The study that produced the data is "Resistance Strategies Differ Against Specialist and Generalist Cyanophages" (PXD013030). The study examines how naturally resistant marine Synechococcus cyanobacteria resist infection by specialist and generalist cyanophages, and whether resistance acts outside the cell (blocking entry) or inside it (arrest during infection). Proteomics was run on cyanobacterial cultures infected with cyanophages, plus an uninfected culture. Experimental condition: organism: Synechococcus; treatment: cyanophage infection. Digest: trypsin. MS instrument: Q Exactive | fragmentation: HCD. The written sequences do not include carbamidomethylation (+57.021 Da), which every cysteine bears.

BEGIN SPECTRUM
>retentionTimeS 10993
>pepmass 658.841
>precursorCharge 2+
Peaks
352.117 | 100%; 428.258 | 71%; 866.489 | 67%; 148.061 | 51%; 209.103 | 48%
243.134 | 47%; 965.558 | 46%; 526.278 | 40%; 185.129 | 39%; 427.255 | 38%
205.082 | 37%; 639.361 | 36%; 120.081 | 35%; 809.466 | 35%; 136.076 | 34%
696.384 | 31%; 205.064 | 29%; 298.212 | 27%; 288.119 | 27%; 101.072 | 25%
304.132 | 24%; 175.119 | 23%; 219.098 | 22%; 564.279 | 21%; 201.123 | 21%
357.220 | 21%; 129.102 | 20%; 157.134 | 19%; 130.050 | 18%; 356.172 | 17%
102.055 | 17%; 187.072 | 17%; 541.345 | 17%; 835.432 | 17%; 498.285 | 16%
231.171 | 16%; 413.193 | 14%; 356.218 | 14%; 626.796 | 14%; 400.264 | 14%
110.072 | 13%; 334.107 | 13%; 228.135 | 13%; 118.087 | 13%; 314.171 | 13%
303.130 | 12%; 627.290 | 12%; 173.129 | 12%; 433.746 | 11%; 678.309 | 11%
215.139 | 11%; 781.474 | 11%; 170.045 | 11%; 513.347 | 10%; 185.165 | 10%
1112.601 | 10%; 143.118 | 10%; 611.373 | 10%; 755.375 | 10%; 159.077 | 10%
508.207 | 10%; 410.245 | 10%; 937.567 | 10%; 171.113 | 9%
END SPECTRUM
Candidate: AHFGLIGLGVM(ox)GE
Probability: 99%
Calculated monoisotopic mass: 1315.6595 Da
Intensity explained: 55%
Bond coverage: 11 of 12
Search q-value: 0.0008
Ions assigned:
148.061,y1
205.082,y2
352.117,y3
508.207,y5
678.309,y7
209.103,b2
356.172,b3
413.193,b4
526.278,b5
639.361,b6
696.384,b7
809.466,b8
866.489,b9
433.746,b9^2
965.558,b10
1112.601,b11
130.050,y1-18
187.072,y2-18
288.119,y3-64
334.107,y3-18
498.285,a5
781.474,a8
937.567,a10
143.118,GL-28 internal
171.113,GL internal
205.064,M(ox)G internal
228.135,GLG internal
304.132,GVM(ox) internal
102.055,immonium E
110.072,immonium H
120.081,immonium F